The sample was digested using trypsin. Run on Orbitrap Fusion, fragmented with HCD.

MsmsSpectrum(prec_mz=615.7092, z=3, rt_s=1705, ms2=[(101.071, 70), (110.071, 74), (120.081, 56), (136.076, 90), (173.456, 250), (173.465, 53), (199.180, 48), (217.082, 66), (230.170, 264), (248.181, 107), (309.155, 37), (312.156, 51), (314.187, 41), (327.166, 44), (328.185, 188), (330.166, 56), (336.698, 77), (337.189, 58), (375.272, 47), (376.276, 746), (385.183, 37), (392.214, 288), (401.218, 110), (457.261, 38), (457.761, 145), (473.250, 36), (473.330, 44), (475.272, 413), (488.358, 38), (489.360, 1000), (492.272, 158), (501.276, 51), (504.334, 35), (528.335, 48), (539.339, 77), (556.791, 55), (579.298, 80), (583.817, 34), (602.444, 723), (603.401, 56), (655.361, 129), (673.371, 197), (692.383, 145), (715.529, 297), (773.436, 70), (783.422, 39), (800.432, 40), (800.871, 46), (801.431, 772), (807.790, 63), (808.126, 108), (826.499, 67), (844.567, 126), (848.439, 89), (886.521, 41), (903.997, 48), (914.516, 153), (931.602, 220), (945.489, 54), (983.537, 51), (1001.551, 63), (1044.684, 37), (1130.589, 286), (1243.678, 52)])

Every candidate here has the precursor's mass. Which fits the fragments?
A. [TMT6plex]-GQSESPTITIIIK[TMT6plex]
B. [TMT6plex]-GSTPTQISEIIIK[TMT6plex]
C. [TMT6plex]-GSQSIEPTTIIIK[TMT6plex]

Answer: B

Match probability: 0.99
Interpreted peaks: Imm-Q 101.07, int. SE 217.08, tag ion 230.17, int. PTQ-H2O 309.16, int. ISE-H2O 312.16, int. PTQ 327.17, int. ISE 330.17, y1 376.28, b3-H2O 457.26, b3 475.27, y2 489.36, y3 602.44, b5-H2O 655.36, b5 673.37, y4 715.53, a6 773.44, b6-H2O 783.42, b6 801.43, y5 844.57, a7 886.52, b7 914.52, y6 931.60, b8-H2O 983.54, b8 1001.55, y7 1044.68, b9 1130.59, b10 1243.68